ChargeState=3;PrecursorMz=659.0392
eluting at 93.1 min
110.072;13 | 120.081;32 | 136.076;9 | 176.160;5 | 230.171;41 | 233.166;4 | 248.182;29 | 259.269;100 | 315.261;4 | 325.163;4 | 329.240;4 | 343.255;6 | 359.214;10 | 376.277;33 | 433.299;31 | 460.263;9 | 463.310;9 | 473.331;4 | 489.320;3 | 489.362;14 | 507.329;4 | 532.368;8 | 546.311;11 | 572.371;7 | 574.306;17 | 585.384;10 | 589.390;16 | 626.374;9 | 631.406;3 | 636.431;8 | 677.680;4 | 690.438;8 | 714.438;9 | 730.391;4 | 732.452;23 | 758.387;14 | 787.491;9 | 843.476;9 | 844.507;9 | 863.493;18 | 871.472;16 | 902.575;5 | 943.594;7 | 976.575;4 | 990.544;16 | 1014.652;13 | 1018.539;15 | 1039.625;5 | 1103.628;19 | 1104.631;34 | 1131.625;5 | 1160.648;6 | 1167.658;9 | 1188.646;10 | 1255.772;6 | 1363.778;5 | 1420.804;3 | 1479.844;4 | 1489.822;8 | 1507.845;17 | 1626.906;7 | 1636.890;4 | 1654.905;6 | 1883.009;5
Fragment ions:
m/z 376.277: y1 +K[+229.1629]
m/z 463.310: y2 +S
m/z 626.374: y3 +Y
m/z 359.214: b1 +[+229.1629]-E
m/z 585.384: b3 +II
m/z 732.452: b4 +F
m/z 863.493: b5 +M
m/z 976.575: b6 +I
m/z 714.438: b4-H2O
m/z 120.081: Imm-F
m/z 136.076: Imm-Y
m/z 230.171: intact tag
Best hit: [+229.1629]-EIIFMITGSGAYSK[+229.1629] - 99%
PTMs: a TMT 6/10/11-plex tag on the N-terminus and a TMT 6/10/11-plex tag on K14
Calculated monoisotopic mass: 1974.0902 Da
Cleavages seen: 8 of 13
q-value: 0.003

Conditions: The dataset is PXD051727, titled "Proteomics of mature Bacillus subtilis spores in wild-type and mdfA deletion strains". This sample is of Bacillus subtilis PY79 origin. Sample details: strain: PY79; material: mature spores; extract: high pH reversed-phase peptide fraction; fraction: 7. The protease here was trypsin. Measured on Orbitrap Fusion.